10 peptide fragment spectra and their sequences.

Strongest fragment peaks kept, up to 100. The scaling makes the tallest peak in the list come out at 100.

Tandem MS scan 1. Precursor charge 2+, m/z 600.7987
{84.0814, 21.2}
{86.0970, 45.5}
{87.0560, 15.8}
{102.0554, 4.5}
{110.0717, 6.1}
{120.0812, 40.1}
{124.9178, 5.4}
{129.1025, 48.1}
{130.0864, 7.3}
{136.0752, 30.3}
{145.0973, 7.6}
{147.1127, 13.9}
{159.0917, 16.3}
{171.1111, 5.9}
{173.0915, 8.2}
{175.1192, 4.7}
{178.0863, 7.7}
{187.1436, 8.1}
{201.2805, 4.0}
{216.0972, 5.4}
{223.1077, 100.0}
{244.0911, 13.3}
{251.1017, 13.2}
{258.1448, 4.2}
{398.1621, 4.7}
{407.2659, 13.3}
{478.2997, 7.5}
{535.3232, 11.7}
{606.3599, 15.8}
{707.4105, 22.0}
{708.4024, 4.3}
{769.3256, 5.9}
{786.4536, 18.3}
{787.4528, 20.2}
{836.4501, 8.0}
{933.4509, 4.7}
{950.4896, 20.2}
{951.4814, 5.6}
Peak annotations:
ion	m/z
immonium K-NH3	84.0814
immonium L/I	86.0970
immonium N	87.0560
immonium E	102.0554
immonium F	120.0812
y1-H2O	129.1025
y1-NH3	130.0864
immonium Y	136.0752
internal-TA-CO	145.0973
y1	147.1127
internal-TA	173.0915
internal-NE-CO	216.0972
a2	223.1077
internal-NE	244.0911
b2	251.1017
y3	407.2659
y4	478.2997
y5	535.3232
y6	606.3599
y7	707.4105
y8	836.4501
y9	950.4896
Best match: SYNETAGALFK
Assignment confidence: 99%
Modifications: none; Chemical formula: C54H81N13O18; Order not shown by the fragments: S1-Y2, L9-F10

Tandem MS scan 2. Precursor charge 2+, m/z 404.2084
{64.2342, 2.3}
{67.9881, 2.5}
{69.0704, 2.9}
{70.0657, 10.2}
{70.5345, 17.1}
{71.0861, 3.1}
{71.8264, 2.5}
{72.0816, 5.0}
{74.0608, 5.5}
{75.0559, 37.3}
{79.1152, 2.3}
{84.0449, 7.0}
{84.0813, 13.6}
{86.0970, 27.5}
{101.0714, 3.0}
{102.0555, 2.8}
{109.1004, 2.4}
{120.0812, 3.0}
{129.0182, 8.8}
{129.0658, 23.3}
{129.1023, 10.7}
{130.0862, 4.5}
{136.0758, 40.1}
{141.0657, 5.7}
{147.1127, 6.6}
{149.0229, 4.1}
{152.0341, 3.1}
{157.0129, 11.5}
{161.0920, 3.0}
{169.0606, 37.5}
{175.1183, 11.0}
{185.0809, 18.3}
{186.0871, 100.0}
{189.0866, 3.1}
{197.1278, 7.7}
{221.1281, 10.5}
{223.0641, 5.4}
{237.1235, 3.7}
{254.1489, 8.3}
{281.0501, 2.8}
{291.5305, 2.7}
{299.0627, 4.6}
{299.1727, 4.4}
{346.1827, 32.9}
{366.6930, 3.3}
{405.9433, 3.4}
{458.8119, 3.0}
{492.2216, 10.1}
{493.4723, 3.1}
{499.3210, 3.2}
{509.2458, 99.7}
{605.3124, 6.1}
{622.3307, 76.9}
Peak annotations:
ion	m/z
immonium Q-NH3	84.0449
immonium L/I	86.0970
immonium Q	101.0714
immonium Y	136.0758
b2-NH3	169.0606
y1	175.1183
b2	186.0871
b3	299.1727
y3	346.1827
y4-NH3	492.2216
y4	509.2458
y5	622.3307
Best match: GQIYGNR
Assignment confidence: 95%
Modifications: none; Chemical formula: C34H54N12O11; Order not shown by the fragments: G1-Q2, G5-N6

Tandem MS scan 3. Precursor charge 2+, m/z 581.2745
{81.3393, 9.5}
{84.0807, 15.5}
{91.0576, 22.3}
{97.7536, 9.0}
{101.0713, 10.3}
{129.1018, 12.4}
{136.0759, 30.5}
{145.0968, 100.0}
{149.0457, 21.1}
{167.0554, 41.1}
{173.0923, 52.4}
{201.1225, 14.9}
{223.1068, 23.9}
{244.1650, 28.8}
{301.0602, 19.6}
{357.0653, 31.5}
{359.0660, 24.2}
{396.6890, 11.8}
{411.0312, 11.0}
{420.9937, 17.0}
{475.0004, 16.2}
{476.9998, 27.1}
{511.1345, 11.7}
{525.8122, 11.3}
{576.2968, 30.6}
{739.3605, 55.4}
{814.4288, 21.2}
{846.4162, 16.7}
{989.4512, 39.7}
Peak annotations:
ion	m/z
immonium K-NH3	84.0807
y1-H2O	129.1018
immonium Y	136.0759
a2	145.0968
b2	173.0923
y2	244.1650
y6	576.2968
y7	739.3605
y9	989.4512
Best match: TASYYSGSTPK
Assignment confidence: 90%
Modifications: none; Chemical formula: C51H76N12O19; Order not shown by the fragments: T1-A2, S3-Y4, S6-T9, P10-K11

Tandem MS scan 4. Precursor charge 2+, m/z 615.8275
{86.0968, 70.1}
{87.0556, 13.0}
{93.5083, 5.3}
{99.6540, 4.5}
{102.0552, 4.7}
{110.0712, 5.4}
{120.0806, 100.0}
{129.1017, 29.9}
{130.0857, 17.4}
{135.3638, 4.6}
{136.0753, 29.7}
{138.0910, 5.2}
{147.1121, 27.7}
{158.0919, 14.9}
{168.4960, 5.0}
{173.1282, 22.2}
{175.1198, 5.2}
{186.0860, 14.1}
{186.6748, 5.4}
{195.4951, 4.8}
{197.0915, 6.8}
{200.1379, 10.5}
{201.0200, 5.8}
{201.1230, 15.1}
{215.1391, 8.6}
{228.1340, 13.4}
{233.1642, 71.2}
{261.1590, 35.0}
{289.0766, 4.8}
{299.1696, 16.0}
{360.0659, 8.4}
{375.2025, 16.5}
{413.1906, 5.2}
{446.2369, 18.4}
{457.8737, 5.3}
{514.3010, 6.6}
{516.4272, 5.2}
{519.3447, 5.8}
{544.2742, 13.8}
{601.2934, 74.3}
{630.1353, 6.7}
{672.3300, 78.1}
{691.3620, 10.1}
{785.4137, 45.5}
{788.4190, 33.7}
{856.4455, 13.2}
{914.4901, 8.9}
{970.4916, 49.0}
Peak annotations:
ion	m/z
immonium L/I	86.0968
immonium N	87.0556
immonium E	102.0552
immonium F	120.0806
y1-H2O	129.1017
y1-NH3	130.0857
y1	147.1121
internal-NA-CO	158.0919
internal-NA	186.0860
internal-LN-CO	200.1379
internal-LN	228.1340
a2	233.1642
b2	261.1590
internal-LNA	299.1696
b3	375.2025
b4	446.2369
y5	544.2742
y6	601.2934
y7	672.3300
y8	785.4137
y9	856.4455
y10	970.4916
Best match: FLNALAGPNGEK
Assignment confidence: 99%
Modifications: none; Chemical formula: C55H87N15O17; Order not shown by the fragments: F1-L2, P8-E11

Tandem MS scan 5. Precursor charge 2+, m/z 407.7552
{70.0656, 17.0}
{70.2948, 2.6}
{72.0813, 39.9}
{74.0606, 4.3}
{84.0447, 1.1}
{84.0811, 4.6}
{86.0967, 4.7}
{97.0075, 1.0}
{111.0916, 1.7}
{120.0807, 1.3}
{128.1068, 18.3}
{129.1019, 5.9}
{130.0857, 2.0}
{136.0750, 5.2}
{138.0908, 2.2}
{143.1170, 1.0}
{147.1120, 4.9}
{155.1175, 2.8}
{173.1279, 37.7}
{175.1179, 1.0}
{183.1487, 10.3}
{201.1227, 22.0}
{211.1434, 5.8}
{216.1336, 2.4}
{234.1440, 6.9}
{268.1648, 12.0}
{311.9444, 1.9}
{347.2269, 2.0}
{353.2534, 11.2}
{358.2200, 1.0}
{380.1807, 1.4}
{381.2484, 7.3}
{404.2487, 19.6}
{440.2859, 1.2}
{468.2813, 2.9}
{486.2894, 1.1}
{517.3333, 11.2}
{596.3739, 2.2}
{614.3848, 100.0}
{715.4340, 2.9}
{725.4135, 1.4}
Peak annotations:
ion	m/z
immonium P	70.0656
immonium V	72.0813
immonium T	74.0606
immonium K-NH3	84.0811
immonium L/I	86.0967
y1-H2O	129.1019
y1-NH3	130.0857
y1	147.1120
a2	173.1279
internal-PL-CO	183.1487
b2	201.1227
internal-PL	211.1434
y2-H2O	216.1336
y2	234.1440
internal-PLG	268.1648
y3	347.2269
y7^2+	358.2200
internal-PLGI	381.2484
y4	404.2487
a5	440.2859
b5	468.2813
y5	517.3333
y6-H2O	596.3739
y6	614.3848
y7	715.4340
Best match: VTPLGISK
Assignment confidence: 99%
Modifications: none; Chemical formula: C37H67N9O11; Order not shown by the fragments: none

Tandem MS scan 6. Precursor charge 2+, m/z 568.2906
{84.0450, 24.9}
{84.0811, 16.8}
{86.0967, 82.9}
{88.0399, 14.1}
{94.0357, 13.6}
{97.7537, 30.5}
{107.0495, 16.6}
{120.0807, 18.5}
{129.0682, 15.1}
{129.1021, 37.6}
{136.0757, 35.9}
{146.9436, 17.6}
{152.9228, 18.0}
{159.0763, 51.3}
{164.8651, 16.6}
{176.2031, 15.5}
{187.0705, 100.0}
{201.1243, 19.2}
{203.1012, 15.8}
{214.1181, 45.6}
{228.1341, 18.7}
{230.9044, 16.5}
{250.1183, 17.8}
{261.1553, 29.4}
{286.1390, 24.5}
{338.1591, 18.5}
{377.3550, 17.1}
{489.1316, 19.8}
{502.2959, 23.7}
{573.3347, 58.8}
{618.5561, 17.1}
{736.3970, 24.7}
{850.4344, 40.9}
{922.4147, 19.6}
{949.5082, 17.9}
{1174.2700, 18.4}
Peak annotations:
ion	m/z
immonium Q-NH3	84.0450
immonium K-NH3	84.0811
immonium L/I	86.0967
a1	88.0399
y1-H2O	129.1021
immonium Y	136.0757
a2	159.0763
b2	187.0705
internal-VN	214.1181
y2	261.1553
b3	286.1390
y4	502.2959
y5	573.3347
y6	736.3970
y7	850.4344
y8	949.5082
Best match: DAVNYALQNK
Assignment confidence: 99%
Modifications: none; Chemical formula: C49H78N14O17; Order not shown by the fragments: D1-A2, L7-Q8, N9-K10

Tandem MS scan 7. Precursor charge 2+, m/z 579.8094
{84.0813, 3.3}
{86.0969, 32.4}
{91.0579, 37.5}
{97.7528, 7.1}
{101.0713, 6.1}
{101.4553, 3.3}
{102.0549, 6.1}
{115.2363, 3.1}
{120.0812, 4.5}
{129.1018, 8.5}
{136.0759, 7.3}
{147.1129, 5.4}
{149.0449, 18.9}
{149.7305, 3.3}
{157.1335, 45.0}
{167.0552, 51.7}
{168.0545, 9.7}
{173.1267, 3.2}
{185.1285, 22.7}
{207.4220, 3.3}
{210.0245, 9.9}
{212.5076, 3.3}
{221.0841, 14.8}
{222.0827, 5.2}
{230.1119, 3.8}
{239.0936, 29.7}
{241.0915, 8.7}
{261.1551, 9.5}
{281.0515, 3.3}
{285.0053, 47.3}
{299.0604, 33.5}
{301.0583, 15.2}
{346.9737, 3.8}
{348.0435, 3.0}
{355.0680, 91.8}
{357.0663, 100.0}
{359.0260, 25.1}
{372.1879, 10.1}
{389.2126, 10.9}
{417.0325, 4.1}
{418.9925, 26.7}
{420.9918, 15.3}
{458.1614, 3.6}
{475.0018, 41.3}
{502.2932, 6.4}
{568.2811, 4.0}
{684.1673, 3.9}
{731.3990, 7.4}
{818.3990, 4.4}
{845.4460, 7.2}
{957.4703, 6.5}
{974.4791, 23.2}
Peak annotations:
ion	m/z
immonium K-NH3	84.0813
immonium L/I	86.0969
immonium Q	101.0713
immonium E	102.0549
y1-H2O	129.1018
y1	147.1129
a2	157.1335
b2	185.1285
y2	261.1551
y3-NH3	372.1879
y3	389.2126
y4	502.2932
y6	731.3990
y7	845.4460
y8-NH3	957.4703
y8	974.4791
Best match: ALENTQIQNK
Assignment confidence: 99%
Modifications: none; Chemical formula: C48H83N15O18; Order not shown by the fragments: A1-L2, T5-Q6

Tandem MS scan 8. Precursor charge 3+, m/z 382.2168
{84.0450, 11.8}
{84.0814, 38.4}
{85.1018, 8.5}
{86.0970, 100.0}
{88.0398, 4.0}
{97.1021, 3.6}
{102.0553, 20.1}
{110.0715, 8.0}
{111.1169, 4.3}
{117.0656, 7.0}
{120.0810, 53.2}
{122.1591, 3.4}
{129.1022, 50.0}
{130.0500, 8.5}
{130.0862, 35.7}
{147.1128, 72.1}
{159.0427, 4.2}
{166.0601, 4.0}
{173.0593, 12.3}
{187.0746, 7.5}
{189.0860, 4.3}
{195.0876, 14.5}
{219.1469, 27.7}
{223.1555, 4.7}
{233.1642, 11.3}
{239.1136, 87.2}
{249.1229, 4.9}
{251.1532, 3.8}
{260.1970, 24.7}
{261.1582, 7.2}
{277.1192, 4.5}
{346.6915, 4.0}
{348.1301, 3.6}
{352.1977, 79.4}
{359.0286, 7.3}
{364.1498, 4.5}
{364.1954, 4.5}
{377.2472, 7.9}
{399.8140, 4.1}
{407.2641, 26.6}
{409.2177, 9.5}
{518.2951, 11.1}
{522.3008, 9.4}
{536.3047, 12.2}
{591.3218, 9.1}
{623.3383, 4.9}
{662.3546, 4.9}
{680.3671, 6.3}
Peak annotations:
ion	m/z
immonium E-H2O	84.0450
immonium K-NH3	84.0814
immonium L/I	86.0970
immonium E	102.0553
immonium H	110.0715
immonium F	120.0810
y1-H2O	129.1022
y1-NH3	130.0862
y1	147.1128
internal-FL-CO	233.1642
b2	239.1136
internal-EF-CO	249.1229
y2	260.1970
internal-FL	261.1582
internal-EF	277.1192
b3	352.1977
internal-SEF	364.1498
y3	407.2641
y4-H2O	518.2951
b5	522.3008
y4	536.3047
b6-H2O	591.3218
y5	623.3383
y6-H2O	662.3546
y6	680.3671
Best match: THILGSEFLK
Assignment confidence: 99%
Modifications: none; Chemical formula: C53H85N13O15; Order not shown by the fragments: T1-H2

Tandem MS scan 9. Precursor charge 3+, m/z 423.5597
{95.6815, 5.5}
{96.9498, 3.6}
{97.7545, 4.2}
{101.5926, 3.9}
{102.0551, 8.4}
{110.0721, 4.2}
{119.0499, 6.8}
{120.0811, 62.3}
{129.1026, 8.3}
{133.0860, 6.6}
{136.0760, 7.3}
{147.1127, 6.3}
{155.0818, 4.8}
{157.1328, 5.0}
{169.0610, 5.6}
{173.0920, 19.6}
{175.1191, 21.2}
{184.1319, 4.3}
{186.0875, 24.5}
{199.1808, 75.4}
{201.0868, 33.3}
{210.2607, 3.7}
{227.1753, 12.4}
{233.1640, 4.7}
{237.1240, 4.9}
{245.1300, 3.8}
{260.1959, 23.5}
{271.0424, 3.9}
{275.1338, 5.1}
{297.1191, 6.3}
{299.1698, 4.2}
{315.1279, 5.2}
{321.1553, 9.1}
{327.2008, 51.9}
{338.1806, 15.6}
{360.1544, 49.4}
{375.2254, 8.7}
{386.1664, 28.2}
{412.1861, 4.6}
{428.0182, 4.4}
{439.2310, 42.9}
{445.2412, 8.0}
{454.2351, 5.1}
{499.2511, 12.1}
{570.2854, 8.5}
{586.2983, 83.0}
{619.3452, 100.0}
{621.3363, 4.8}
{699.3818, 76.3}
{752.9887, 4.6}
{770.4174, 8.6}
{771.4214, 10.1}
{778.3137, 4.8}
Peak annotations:
ion	m/z
immonium E	102.0551
immonium F	120.0811
immonium Y	136.0760
a2	173.0920
y1	175.1191
internal-GQ	186.0875
b2	201.0868
internal-EGQ-H2O	297.1191
internal-GQI	299.1698
internal-EGQ	315.1279
y2-NH3	321.1553
y2	338.1806
b4	386.1664
internal-FTY	412.1861
y3	439.2310
b5	499.2511
b6	570.2854
y4	586.2983
y5	699.3818
y6	770.4174
Best match: AEGQIALFTYR
Assignment confidence: 99%
Modifications: none; Chemical formula: C58H89N15O17; Order not shown by the fragments: A1-E2, G3-Q4

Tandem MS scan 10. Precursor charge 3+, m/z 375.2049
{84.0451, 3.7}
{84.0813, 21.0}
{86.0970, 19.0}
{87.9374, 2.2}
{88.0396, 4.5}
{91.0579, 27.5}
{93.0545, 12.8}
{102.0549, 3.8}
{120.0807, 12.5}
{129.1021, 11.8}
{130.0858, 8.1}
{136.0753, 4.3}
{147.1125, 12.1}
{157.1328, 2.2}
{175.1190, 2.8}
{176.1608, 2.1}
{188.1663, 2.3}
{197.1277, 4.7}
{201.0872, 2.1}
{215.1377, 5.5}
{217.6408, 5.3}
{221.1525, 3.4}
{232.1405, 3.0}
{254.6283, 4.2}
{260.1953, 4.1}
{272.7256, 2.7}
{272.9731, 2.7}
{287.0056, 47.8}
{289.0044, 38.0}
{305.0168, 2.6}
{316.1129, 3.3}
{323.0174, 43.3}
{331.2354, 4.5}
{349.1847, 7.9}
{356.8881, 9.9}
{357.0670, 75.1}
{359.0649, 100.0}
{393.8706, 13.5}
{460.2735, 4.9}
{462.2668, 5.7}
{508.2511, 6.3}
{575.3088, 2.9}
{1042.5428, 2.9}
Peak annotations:
ion	m/z
immonium E-H2O	84.0451
immonium K-NH3	84.0813
immonium L/I	86.0970
immonium D	88.0396
immonium E	102.0549
y1-H2O	129.1021
y1-NH3	130.0858
immonium Y	136.0753
y1	147.1125
y2	260.1953
y3	331.2354
b3	349.1847
y4	460.2735
b4	462.2668
y5	575.3088
Best match: KYGISDEALK
Assignment confidence: 90%
Modifications: none; Chemical formula: C50H82N12O17; Order not shown by the fragments: K1-G3

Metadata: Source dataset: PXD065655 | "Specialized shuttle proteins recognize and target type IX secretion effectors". Sample source (organism): Flavobacterium johnsoniae. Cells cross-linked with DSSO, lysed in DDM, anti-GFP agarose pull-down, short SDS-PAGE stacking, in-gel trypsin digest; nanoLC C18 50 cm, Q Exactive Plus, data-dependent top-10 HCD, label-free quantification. Protein digestion was performed with trypsin. Acquisition was done on Q Exactive Plus. Charge deconvolution was applied to those fragments whose charge was readable.